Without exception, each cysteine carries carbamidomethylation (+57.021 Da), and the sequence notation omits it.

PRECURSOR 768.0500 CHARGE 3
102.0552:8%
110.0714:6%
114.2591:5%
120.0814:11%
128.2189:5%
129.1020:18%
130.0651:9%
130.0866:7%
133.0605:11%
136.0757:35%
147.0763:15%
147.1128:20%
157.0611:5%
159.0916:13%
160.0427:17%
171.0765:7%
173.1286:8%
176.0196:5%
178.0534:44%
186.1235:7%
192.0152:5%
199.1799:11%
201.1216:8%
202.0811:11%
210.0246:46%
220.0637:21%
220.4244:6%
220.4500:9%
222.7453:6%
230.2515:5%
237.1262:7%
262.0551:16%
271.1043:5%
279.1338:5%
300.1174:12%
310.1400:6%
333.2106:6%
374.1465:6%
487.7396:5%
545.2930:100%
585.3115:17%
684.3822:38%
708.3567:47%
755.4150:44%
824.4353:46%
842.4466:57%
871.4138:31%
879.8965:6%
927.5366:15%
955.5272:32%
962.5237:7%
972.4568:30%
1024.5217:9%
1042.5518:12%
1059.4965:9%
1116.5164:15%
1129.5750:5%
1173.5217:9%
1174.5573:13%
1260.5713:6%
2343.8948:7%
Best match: RLEWVASISSGGSTYYPDSVK
Confidence: 0.99
Mods: none | Formula: C103H156N26O34 | Cleavages seen: 15 of 20 | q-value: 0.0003 | Precursor neutral mass: 2301.128 Da | Order not fixed by the main ion series: R1-W4, P17-D18, S19-V20
Identified fragments:
102.0552 → imm. E
129.1020 → y1-H2O+
130.0866 → y1-NH3+
136.0757 → imm. Y
147.1128 → y1+
159.0916 → imm. W
173.1286 → internal-SI-CO
201.1216 → internal-SI
202.0811 → internal-SGG
300.1174 → internal-PDS
333.2106 → y3+
545.2930 → y5+
585.3115 → b4+
684.3822 → b5+
708.3567 → y6+
755.4150 → b6+
824.4353 → b7-H2O+
842.4466 → b7+
871.4138 → y7+
927.5366 → a8+
955.5272 → b8+
972.4568 → y8+
1042.5518 → b9+
1059.4965 → y9+
1116.5164 → y10+
1129.5750 → b10+
1173.5217 → y11+
1260.5713 → y12+

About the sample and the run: Proteins were subjected to digestion with trypsin. Which instrument? Orbitrap Fusion. Processing: isotope clusters collapsed and converted to charge 1; other peaks left as measured.